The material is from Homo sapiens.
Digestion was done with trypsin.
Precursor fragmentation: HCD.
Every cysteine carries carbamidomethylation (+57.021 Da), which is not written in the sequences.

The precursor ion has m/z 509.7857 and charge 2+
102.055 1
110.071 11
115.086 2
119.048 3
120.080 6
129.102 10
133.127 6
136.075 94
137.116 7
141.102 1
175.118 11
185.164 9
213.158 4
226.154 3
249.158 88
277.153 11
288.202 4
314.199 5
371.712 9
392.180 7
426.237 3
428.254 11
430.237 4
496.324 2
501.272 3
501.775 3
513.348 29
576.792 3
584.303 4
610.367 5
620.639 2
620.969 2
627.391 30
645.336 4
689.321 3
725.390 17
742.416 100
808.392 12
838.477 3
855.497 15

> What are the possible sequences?
YIDNPKLR (confidence 0.99)

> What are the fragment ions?
ion	m/z
y_1	175.118
y_2	288.202
y_4	513.348
y_5	627.391
y_5^2	314.199
y_6	742.416
y_6^2	371.712
y_7	855.497
y_7^2	428.254
b_2	277.153
b_3	392.180
y_4-NH3	496.324
y_5-NH3	610.367
y_6-NH3	725.390
y_7-NH3	838.477
a_2	249.158
prec-NH3^2	501.272
internal PK	226.154
imm(Y)	136.075
prec-NH3^2 M+1	501.775

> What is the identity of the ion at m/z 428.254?
The m/z 428.254 peak is y_7^2, meaning the last 7 residues (IDNPKLR), charge 2+.